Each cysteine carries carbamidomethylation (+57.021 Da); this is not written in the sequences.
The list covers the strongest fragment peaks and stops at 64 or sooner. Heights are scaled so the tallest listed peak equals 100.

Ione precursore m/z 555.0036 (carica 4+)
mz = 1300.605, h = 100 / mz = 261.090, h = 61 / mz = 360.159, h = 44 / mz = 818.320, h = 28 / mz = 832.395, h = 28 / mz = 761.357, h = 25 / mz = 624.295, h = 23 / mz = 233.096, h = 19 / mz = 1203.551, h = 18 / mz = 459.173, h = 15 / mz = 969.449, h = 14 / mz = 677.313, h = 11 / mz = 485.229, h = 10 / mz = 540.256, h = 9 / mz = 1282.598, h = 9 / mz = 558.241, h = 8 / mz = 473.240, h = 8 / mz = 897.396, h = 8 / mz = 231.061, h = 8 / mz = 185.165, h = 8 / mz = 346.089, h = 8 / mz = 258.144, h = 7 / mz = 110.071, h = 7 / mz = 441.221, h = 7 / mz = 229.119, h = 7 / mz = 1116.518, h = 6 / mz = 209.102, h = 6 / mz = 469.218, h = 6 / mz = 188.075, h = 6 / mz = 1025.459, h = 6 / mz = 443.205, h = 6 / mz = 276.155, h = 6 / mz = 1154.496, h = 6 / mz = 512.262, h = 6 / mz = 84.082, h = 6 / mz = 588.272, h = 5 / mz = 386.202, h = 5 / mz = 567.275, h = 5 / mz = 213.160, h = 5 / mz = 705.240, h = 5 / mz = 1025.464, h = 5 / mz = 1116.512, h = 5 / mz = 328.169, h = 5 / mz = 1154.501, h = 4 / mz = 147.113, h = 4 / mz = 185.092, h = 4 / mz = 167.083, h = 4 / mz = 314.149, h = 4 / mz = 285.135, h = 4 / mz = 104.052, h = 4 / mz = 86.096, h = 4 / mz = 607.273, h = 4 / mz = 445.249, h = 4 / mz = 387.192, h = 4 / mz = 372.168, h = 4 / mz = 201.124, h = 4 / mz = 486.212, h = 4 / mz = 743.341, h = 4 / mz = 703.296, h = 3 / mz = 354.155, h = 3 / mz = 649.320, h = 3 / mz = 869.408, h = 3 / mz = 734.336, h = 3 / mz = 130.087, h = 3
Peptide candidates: {"MEVIDDDVPSFHAHGYQEK": "firm"}
Modified residues: none
Molecular formula: C97H141N25O33S
Theoretical neutral mass: 2215.9844 Da
Precursor error: +0.4 ppm
Intensity explained: 87%
From protein: Beta-crystallin B2 (CRYBB2, P02522)
Taxon: Bos taurus
Measured neutral mass: 2215.985 Da
Order taken from the database: M1-E2, Y16-Q17
Interpreted peaks:
1300.605	y11+
261.090	b2+
360.159	b3+
818.320	b7+
832.395	y7+
761.357	y6+
624.295	y5+
233.096	a2+
1203.551	y10+
459.173	int(IDDD)
969.449	y8+
677.313	int(PSFHAH)
485.229	y8++
540.256	int(PSFHA)
1282.598	y11-H2O+
473.240	b4+
231.061	int(DD)
185.165	int(VI-CO)
346.089	int(DDD)
258.144	y2-H2O+
110.071	immonium H
229.119	int(EV)
1116.518	y9+
209.102	int(HA)
469.218	int(PSFH)
443.205	int(SFHA)
276.155	y2+
84.082	immonium K-NH3
588.272	b5+
386.202	y3-H2O+
567.275	y4+
213.160	int(VI)
147.113	y1+
185.092	int(PS)
167.083	int(PS-H2O)
285.135	int(FH)
104.052	immonium M
86.096	immonium L/I
607.273	y5-NH3+
445.249	a4+
372.168	int(SFH)
201.124	int(EV-CO)
486.212	int(HGYQ)
743.341	y6-H2O+
703.296	b6+
354.155	int(SFH-H2O)
130.087	y1-NH3+

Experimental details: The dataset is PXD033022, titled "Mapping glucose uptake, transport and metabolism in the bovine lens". Organism(s): Bos taurus. Protease: trypsin. Instrument used: TripleTOF 5600.